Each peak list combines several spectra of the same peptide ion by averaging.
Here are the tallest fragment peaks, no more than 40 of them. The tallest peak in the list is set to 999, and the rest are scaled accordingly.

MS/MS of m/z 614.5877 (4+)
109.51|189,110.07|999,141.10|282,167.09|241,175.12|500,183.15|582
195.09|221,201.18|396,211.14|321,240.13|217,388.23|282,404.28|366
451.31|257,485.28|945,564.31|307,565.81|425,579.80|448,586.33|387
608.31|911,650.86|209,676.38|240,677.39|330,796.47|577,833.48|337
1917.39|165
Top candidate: [+304.2054]-VC[+57.0215]LVGMGHGIMTVPLTPAAAR
Match confidence: 99%
Also possible: none
Calculated monoisotopic mass: 2454.3216 Da; Backbone bonds with an ion: 11 of 20; Organism: Arabidopsis thaliana; Stretches of unproven order: V4-G5, M6-H8, I10-V13, P14-L15
Fragment annotation: 110.07 -> imm H, 485.28 -> y5, 608.31 -> b9²⁺, 183.15 -> internal PL-CO, 796.47 -> y8, 175.12 -> y1, 579.80 -> b8²⁺, 586.33 -> y6, 404.28 -> b1, 833.48 -> b5, 677.39 -> b3, 211.14 -> internal PL, 564.31 -> b2, 388.23 -> y4, 167.09 -> internal GH-CO, 195.09 -> internal GH, 240.13 -> internal PAA

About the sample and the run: The sample was sourced from Arabidopsis thaliana. Fragmented by HCD.